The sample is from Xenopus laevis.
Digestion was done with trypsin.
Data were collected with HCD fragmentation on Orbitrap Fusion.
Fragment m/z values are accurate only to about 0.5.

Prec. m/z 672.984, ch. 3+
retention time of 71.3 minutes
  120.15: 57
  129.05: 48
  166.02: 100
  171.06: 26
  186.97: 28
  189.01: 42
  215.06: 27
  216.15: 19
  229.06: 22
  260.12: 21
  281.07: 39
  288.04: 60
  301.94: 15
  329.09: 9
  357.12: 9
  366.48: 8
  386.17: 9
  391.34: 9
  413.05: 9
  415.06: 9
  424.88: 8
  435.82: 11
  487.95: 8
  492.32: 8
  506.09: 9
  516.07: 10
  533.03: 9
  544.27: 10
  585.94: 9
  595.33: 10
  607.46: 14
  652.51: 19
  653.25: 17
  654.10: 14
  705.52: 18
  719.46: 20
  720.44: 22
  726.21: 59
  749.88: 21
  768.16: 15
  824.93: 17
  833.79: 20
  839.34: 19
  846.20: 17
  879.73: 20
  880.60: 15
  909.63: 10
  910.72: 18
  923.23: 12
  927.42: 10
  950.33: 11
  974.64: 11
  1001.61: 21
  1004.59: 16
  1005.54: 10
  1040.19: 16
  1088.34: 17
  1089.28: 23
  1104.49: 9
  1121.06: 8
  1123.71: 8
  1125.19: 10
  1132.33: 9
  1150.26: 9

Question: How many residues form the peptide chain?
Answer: 18 residues in total.

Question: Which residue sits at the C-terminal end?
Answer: F (phenylalanine).

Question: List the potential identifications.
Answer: MGVMSKPKDNTFTLDADF
Estimated confidence: 99%

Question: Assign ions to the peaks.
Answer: 120.15 (F immonium) | 166.02 (y1) | 171.06 (b2-H2O) | 189.01 (b2) | 260.12 (a3) | 281.07 (y2) | 288.04 (b3) | 366.48 (b7^2) | 506.09 (b5) | 595.33 (b11^2) | 719.46 (b13^2) | 833.79 (b15^2) | 1088.34 (b10)